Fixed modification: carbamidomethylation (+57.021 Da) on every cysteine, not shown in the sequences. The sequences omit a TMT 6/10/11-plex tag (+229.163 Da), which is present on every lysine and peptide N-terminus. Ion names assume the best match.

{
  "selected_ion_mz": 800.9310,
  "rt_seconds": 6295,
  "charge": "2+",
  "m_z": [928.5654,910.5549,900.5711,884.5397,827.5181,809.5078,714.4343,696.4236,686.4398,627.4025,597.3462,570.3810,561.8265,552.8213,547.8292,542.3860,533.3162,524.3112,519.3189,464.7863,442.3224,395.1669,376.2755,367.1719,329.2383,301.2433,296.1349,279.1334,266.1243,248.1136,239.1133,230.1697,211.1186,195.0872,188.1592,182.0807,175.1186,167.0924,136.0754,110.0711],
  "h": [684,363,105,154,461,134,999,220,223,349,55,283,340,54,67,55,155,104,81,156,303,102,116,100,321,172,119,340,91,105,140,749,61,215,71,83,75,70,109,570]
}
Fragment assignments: 182.0807 is y1 +Y; 279.1334 is y2 +P; 329.2383 is b1 +V; 442.3224 is b2 +L; 570.3810 is b3 +Q; 627.4025 is b4 +G; 714.4343 is b5 +S; 827.5181 is b6 +I; 928.5654 is b7 +T; 533.3162 is b8(2+) +H; 561.8265 is b9(2+) +G; 597.3462 is b10(2+) +A; 696.4236 is b5-H2O; 809.5078 is b6-H2O; 910.5549 is b7-H2O; 524.3112 is b8-H2O(2+); 552.8213 is b9-H2O(2+); 301.2433 is a1; 542.3860 is a3; 686.4398 is a5; 900.5711 is a7; 167.0924 is int. HG-CO; 195.0872 is int. HG; 211.1186 is int. TH-CO; 239.1133 is int. TH; 266.1243 is int. HGA; 296.1349 is int. THG; 367.1719 is int. THGA; 395.1669 is int. HGAE; 110.0711 is immonium H; 136.0754 is immonium Y; 230.1697 is cleaved tag
Likeliest peptide: VLQGSITHGAEPY
Estimated confidence: 0.99
Calculated monoisotopic mass: 1599.8460 Da
Mass error: +0.9 ppm
Bond coverage: 12 of 12
Neutral mass: 1599.847 Da
Order not shown by the fragments: none

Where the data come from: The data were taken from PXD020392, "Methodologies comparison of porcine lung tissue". The sample was obtained from Sus scrofa domesticus. The sample: material: lung tissue; tmt mix: control and hydrogen sulfide inhalation lung samples; fraction: fraction 4. Proteins were subjected to digestion with trypsin. Fragment spectra were generated by HCD and measured on Orbitrap Fusion Lumos.